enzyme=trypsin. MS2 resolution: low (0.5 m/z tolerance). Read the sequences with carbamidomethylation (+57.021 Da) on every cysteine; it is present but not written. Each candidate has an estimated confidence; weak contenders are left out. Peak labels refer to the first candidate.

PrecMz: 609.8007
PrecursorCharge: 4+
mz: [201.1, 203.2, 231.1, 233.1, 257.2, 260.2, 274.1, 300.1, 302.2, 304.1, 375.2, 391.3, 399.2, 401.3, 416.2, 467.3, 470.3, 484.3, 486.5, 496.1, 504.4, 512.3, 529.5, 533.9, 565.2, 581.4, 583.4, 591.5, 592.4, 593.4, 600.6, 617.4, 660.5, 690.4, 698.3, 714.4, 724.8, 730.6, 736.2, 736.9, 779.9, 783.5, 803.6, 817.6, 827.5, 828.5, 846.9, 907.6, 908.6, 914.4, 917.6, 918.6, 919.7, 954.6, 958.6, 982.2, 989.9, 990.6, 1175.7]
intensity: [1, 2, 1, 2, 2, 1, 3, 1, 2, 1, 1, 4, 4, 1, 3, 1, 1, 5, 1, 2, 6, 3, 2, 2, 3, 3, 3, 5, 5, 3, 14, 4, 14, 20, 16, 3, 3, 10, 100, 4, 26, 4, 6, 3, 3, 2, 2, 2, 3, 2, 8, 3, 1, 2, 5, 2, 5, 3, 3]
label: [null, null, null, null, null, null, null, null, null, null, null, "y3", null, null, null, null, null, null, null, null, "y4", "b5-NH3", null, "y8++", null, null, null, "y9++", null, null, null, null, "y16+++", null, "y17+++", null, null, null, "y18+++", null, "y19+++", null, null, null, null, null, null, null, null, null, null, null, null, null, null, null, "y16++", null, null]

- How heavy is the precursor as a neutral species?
  Multiplying (m/z − 1.00728) by 4 gives a neutral mass of 2435.174 Da.

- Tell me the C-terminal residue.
  That is lysine (K).

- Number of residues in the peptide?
  It has 20 residues.

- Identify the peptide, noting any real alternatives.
  VMNLANTHLFNDDHYFIFPK (0.99)